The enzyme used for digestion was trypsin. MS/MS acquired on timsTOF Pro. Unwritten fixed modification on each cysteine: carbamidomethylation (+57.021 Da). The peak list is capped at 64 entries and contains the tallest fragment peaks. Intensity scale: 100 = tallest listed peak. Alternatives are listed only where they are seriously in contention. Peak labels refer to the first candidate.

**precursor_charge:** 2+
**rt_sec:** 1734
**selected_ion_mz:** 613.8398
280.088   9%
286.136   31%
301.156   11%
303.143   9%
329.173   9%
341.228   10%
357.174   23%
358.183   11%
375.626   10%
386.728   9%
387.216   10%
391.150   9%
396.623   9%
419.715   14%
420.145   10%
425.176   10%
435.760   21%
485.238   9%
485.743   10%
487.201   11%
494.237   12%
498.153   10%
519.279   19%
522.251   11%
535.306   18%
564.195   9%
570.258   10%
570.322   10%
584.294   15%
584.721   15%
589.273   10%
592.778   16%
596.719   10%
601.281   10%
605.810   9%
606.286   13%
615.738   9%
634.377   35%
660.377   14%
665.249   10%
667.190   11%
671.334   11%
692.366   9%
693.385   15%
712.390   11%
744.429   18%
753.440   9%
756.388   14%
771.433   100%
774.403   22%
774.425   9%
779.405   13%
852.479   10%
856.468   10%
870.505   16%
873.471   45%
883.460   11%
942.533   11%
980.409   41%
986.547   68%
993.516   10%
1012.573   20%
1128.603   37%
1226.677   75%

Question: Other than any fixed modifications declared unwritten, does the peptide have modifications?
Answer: No modifications to list.

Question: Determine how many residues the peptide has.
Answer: Peptide length = 12 residues.

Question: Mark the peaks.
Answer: 286.136 = b3 | 357.174 = b4 | 435.760 = y8++ | 535.306 = y5 | 634.377 = y6 | 692.366 = b7 | 753.440 = y7-H2O | 771.433 = y7 | 779.405 = b8 | 852.479 = y8-H2O | 870.505 = y8 | 1012.573 = y10

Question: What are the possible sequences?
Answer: VDAAVHVSITSK
Probability: 0.99

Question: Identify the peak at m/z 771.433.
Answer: m/z 771.433 is due to y7, that is, the last 7 residues (HVSITSK), charge 1+.